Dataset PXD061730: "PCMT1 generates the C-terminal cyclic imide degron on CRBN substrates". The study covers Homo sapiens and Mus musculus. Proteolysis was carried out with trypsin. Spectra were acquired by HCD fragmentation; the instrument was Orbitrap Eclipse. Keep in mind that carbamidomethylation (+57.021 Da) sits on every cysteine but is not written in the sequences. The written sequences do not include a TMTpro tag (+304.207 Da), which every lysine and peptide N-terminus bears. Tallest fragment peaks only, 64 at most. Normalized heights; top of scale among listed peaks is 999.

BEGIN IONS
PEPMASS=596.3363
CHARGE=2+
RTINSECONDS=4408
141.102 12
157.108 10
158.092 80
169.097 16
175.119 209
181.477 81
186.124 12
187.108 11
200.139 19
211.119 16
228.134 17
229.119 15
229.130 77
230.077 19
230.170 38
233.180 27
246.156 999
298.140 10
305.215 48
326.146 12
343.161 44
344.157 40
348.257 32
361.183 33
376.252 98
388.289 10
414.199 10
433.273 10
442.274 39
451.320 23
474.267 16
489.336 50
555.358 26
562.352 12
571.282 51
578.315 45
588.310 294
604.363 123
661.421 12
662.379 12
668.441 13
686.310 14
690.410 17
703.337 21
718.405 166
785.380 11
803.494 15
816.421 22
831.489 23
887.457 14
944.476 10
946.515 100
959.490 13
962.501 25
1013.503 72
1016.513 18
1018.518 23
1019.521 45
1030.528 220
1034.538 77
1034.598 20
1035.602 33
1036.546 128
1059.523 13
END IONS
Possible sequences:
  EGINIDAR (95%)
PTMs: only the fixed ones
Elemental formula: C44[13C]7H87N13[15N]2O17
Error: +0.0 ppm
Explained intensity: 63%
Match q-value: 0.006
Protein's organism: Mus musculus
Precursor neutral mass: 1190.658 Da
Marked peaks:
ion	m/z
y1-H2O	157.108
y1-NH3	158.092
y1	175.119
internal-IN-CO	200.139
internal-IN	228.134
internal-ID	229.119
y2-NH3	229.130
y2	246.156
tag ion	305.215
internal-NID	343.161
y3-NH3	344.157
y3	361.183
internal-NIDA	414.199
y4	474.267
y5-NH3	571.282
y5	588.310
b3	604.363
a4	690.410
b4	718.405
a5	803.494
b5	831.489
b6	946.515